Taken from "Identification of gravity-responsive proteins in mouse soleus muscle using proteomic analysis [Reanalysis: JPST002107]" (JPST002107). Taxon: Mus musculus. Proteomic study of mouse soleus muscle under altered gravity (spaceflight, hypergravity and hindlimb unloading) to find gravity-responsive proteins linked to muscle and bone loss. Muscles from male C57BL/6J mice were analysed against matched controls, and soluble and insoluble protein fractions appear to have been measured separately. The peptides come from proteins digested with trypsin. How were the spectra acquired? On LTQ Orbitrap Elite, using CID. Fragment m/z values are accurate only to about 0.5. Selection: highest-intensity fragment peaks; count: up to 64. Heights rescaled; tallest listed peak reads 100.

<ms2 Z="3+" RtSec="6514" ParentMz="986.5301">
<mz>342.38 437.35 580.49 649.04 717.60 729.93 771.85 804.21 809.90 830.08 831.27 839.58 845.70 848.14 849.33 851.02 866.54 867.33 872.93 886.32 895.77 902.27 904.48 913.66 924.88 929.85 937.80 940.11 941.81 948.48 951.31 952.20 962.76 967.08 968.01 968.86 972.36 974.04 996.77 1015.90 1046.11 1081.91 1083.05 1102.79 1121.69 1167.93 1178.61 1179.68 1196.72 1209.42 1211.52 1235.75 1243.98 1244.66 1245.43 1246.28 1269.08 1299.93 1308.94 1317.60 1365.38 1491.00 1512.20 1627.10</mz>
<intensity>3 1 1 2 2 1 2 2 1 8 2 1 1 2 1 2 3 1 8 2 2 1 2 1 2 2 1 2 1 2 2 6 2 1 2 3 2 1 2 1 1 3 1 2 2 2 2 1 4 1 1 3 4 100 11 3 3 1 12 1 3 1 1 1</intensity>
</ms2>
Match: DLLQ[Deamidated]PEVAVALLEAQAGTGHIIDPATSAR
Probability: 20%
Also possible: DLLQPEVAVALLEAQ[Deamidated]AGTGHIIDPATSAR (prob. 10%); DLLQPEVAVALLEAQAGTGHIIDPATSAR selected as M+1 (prob. 10%); none of these (prob. 60%)
Measured neutral mass: 2956.568 Da
Explained peaks for the first candidate:
904.48 → y18++
996.77 → y20++
1081.91 → y22++
1244.66 → y25++
830.08 → y25+++
1308.94 → y26++
872.93 → y26+++
1365.38 → y27++
342.38 → b3
952.20 → y19-H2O++